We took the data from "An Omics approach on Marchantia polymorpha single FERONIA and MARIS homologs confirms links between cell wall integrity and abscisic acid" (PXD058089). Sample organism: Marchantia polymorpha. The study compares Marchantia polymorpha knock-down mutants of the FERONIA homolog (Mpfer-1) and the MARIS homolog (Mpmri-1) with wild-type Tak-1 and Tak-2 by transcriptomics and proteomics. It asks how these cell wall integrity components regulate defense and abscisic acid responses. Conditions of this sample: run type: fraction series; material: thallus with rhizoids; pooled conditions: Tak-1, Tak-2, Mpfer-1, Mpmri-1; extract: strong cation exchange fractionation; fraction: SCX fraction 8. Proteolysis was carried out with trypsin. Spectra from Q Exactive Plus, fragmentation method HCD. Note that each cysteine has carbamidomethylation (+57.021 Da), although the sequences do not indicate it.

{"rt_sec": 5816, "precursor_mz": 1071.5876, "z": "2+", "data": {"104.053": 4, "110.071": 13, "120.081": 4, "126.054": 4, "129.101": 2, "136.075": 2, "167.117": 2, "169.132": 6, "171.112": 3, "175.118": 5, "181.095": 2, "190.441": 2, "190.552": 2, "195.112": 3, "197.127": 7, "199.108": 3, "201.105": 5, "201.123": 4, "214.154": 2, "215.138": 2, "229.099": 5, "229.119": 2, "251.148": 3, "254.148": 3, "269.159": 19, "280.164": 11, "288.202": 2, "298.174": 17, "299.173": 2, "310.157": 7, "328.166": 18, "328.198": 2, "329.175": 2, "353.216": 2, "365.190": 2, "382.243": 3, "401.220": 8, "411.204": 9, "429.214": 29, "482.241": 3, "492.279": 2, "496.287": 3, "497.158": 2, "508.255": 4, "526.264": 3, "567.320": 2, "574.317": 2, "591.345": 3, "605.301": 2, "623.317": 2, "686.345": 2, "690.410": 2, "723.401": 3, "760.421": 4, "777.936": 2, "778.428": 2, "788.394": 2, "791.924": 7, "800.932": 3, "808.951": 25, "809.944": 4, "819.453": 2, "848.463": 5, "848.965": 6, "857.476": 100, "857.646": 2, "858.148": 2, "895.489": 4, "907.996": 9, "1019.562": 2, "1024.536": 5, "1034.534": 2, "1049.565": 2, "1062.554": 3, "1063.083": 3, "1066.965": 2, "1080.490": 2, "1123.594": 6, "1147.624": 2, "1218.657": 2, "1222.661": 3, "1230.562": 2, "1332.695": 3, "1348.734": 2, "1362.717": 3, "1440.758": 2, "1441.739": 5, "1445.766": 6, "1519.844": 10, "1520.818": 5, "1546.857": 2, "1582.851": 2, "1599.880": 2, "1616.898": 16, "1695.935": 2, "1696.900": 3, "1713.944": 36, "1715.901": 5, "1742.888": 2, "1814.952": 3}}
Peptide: MPVTPPPSLVVESQLANLHI (0.99)
Modified residues: none | Theoretical neutral mass: 2141.1555 Da | Bonds covered: 13 of 19
Annotated peaks: imm(M) at 104.053, imm(H) at 110.071, internal PP-28 at 167.117, internal PV-28 at 169.132, internal TP-28 at 171.112, internal TP-18 at 181.095, internal PP at 195.112, internal PV at 197.127, internal TP at 199.108, a2 at 201.105, internal VT at 201.123, b2 at 229.099, internal VE at 229.119, y2-18 at 251.148, y2 at 269.159, internal PVT-18 at 280.164, internal PVT at 298.174, b3-18 at 310.157, b3 at 328.166, internal NLH at 365.190, y3 at 382.243, a4 at 401.220, b4-18 at 411.204, b4 at 429.214, internal PVTPP at 492.279, y4 at 496.287, b5-18 at 508.255, b5 at 526.264, y5 at 567.320, internal PPPSLV at 591.345, b6-18 at 605.301, b6 at 623.317, y14^2 at 760.421, y15^2 at 808.951, y16-18^2 at 848.463, y16-17^2 at 848.965, y16^2 at 857.476, y8 at 895.489, y17^2 at 907.996, b10 at 1019.562, y9 at 1024.536, y10 at 1123.594, y11 at 1222.661, y14 at 1519.844, y15-17 at 1599.880, y15 at 1616.898, y16-18 at 1695.935, y16-17 at 1696.900, y16 at 1713.944, b17-18 at 1742.888